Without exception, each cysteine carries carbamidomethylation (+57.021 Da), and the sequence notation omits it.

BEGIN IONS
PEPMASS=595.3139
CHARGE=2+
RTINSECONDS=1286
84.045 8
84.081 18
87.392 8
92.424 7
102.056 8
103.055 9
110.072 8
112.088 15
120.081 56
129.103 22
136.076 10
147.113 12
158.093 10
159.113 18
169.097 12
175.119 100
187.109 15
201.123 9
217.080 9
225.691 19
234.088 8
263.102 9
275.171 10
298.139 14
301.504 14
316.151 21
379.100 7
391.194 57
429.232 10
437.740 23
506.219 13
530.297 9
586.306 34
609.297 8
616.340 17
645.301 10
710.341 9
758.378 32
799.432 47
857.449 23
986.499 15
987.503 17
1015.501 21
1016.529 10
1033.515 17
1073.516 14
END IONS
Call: VSEVLRDSER - 0.99
Modifications: none
Calculated monoisotopic mass: 1188.6099 Da
Error: +2.8 ppm
Matched intensity: 64%
Bonds covered: 5 of 9
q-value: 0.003
Order not fixed by the main ion series: V1-S2, V4-R6, S8-E9
Assigned peaks:
y1 175.119
y3 391.194
y4 506.219
y7^2 437.740
b2 187.109
b3 316.151
b7 799.432
b9 1015.501
y1-17 158.093
y5-17 645.301
y6-17 758.378
y7-17 857.449
y7-17^2 429.232
y8-17 986.499
y9-17 1073.516
b2-18 169.097
b3-18 298.139
a2 159.113
precursor-18^2 586.306
imm E-18 84.045
imm E 102.056
imm R-17 112.088
y8-17+i 987.503

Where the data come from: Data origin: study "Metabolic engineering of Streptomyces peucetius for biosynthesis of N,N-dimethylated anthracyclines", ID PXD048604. The sample is from Streptomyces peucetius subsp. caesius. Enzyme used for proteolysis: trypsin. Fragmentation was carried out by HCD, with Q Exactive HF as the instrument.